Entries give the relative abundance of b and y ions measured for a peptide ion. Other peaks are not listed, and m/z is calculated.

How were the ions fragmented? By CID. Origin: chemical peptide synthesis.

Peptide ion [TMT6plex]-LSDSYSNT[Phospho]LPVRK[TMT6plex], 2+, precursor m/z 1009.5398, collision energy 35
343.254	5	b1
376.276	35	y1
430.286	4	b2
511.802	2	y6++
532.377	2	y2
545.313	40	b3
612.339	6	y8++
631.445	4	y3
632.345	2	b4
693.871	9	y9++
728.498	100	y4
737.387	15	y10++
795.409	15	b5
821.906	90	b12++
838.416	17	y12++
841.582	69	y5
882.441	8	b6
996.484	5	b7
1177.498	3	b8
1223.671	5	y8
1290.582	8	b9
1386.734	1	y9
1473.766	20	y10
1486.703	4	b11
1642.804	8	b12

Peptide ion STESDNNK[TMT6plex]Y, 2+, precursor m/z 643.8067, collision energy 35
182.081	1	y1
189.087	1	b2
318.130	8	b3
405.162	4	b4
441.730	7	y5++
485.246	7	y6++
520.189	15	b5
539.339	42	y2
549.767	54	y7++
553.270	100	b8++
600.291	12	y8++
653.382	26	y3
748.274	11	b7
767.425	31	y4
882.452	24	y5
969.484	50	y6
1098.526	7	y7

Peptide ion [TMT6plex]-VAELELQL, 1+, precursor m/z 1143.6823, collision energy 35
329.239	2	b1
400.276	6	b2
529.318	24	b3
642.402	23	b4
771.445	82	b5
815.451	1	y7
884.529	80	b6
1012.588	100	b7

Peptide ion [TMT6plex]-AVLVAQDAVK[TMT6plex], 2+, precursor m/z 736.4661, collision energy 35
301.207	28	b1
376.276	42	y1
400.276	46	b2
475.344	15	y2
513.360	70	b3
546.381	100	y3
586.366	2	y9++
612.428	75	b4
661.408	28	y4
683.465	51	b5
789.467	24	y5
811.524	16	b6
860.504	74	y6
926.551	72	b7
959.572	42	y7
997.588	19	b8
1072.656	36	y8
1096.656	22	b9
1171.725	17	y9

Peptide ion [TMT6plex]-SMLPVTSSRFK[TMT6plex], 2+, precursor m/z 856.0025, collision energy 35
317.202	12	b1
376.276	28	y1
448.243	44	b2
523.344	12	y2
527.316	3	y7++
561.327	56	b3
575.843	6	y8++
594.834	9	b9++
632.385	3	y9++
697.905	9	y10++
757.448	12	b5
766.477	6	y4
954.557	16	y6
1053.625	3	y7
1150.678	100	y8
1188.661	9	b9
1263.762	16	y9
1335.729	12	b10
1394.803	6	y10

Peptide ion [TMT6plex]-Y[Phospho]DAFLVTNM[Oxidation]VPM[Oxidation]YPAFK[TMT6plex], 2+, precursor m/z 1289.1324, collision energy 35
376.276	5	y1
473.200	3	b1
523.344	5	y2
588.227	22	b2
594.381	2	y3
659.264	5	b3
691.434	29	y4
729.870	1	y10++
806.332	15	b4
854.497	9	y5
919.416	23	b5
995.523	2	y15++
1001.533	2	y6
1018.485	43	b6
1098.586	100	y7
1119.532	2	b7
1197.654	10	y8
1233.575	14	b8
1344.689	6	y9
1380.611	12	b9
1458.732	8	y10
1479.679	60	b10
1559.780	22	y11
1576.732	2	b11
1658.848	7	y12
1723.767	3	b12
1771.932	4	y13
1886.831	8	b13
1919.001	2	y14
1990.038	7	y15